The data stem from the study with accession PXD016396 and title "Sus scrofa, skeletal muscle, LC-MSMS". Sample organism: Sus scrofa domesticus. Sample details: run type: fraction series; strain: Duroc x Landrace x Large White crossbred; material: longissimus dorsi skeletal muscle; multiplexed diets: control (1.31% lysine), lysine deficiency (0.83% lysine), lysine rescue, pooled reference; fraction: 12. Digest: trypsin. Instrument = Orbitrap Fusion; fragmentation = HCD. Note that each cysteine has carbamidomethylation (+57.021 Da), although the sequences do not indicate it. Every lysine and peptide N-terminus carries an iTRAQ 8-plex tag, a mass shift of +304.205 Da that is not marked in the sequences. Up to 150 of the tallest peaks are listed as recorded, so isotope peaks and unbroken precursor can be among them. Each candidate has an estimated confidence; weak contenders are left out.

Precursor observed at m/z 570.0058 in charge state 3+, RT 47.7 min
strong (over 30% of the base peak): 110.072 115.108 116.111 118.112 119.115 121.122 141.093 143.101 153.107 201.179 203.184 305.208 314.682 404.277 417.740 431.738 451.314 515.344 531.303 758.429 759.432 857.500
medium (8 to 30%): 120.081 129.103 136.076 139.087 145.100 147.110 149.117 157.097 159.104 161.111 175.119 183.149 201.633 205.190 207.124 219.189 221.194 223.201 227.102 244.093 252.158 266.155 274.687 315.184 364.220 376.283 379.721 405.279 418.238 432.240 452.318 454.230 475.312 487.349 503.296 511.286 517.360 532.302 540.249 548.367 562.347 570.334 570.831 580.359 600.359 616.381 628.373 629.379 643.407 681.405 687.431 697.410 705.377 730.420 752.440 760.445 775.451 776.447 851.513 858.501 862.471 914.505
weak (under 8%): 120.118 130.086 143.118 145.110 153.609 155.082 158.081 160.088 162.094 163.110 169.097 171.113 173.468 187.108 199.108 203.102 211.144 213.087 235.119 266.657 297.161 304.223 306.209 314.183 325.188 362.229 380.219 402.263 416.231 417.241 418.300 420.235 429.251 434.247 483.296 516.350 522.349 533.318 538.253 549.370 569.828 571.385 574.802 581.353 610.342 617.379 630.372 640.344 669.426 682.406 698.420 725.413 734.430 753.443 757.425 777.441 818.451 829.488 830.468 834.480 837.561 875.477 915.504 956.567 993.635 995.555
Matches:
#1 PLQDVVATEK (99%)
Chemical formula: C62[13C]14H130N18[15N]2O23
Calculated mass: 1707.0028 Da
Precursor error: -4.2 ppm
Matched intensity: 37%
Backbone bonds with an ion: 9 of 9
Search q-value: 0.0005
Order not shown by the fragments: none
Annotation:
451.314,y1
580.359,y2
681.405,y3
752.440,y4
851.513,y5
402.263,b1
515.344,b2
643.407,b3
758.429,b4
857.500,b5
956.567,b6
562.347,y2-H2O
734.430,y4-H2O
834.480,y5-NH3
417.740,y5-NH3 2+
487.349,a2
115.108,reporter ion
116.111,reporter ion
118.112,reporter ion
119.115,reporter ion
120.118,reporter ion
121.122,reporter ion
418.238,y5-NH3 2+ M+1
452.318,y1 M+1
516.350,b2 M+1
682.406,y3 M+1
753.443,y4 M+1
759.432,b4 M+1
858.501,b5 M+1